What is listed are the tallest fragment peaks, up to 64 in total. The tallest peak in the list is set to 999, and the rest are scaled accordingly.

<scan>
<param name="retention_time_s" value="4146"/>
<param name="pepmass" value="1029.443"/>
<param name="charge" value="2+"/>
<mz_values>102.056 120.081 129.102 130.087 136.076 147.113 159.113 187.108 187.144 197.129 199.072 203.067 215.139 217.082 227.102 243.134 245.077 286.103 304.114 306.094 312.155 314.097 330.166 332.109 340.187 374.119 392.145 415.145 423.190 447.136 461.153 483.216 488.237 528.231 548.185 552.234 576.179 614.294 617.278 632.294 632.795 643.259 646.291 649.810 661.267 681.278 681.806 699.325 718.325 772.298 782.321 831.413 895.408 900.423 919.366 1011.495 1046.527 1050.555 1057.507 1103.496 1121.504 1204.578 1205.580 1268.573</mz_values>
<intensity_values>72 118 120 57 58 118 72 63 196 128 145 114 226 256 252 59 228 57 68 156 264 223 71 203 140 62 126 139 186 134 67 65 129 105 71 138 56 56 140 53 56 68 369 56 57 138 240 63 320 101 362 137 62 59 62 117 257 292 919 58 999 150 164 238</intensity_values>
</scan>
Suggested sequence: LTDSEDEFPEITEEM(+15.99)EK, 99%
Modifications: oxidation on M15
Share of listed intensity explained: 68%
Bonds covered: 11 of 16
Source protein: Sentrin-specific protease 1 (SENP1, Q9P0U3)
Position in protein: 413-429
Explained peaks: {"102.056": "imm E", "120.081": "imm F", "129.102": "y1-H2O", "130.087": "y1-NH3", "147.113": "y1", "187.144": "a2", "197.129": "b2-H2O", "215.139": "b2", "286.103": "int(TDS-H2O)", "304.114": "int(TDS)", "312.155": "b3-H2O", "314.097": "int(DSE-H2O)", "330.166": "b3", "332.109": "int(DSE)", "340.187": "int(PEI)", "374.119": "int(EDE)", "392.145": "int(DEF)", "423.190": "y3", "447.136": "int(DSED)", "461.153": "int(SEDE)", "488.237": "y4-CH4SO", "528.231": "b5-H2O", "552.234": "y4", "617.278": "y5-CH4SO", "643.259": "b6-H2O", "661.267": "b6", "681.278": "y5", "699.325": "int(PEITEE)", "718.325": "y6-CH4SO", "772.298": "b7-H2O", "782.321": "y6", "831.413": "y7-CH4SO", "895.408": "y7", "919.366": "b8-H2O", "1057.507": "y9-CH4SO", "1103.496": "y9-H2O", "1121.504": "y9", "1204.578": "y10-CH4SO", "1205.580": "y10-CH4SO iso1", "1268.573": "y10"}

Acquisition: The analysed material came from Homo sapiens. The study maps site-specific nuclear protein phosphorylation in resting T lymphocytes and in T lymphocytes stimulated with IL-2 for five minutes. SILAC labelling mixes both states in every run, and phosphopeptides were enriched with TiO2. The experiment was done in three biological replicates, each fractionated into several runs. Protease used: trypsin. Dissociation method: HCD.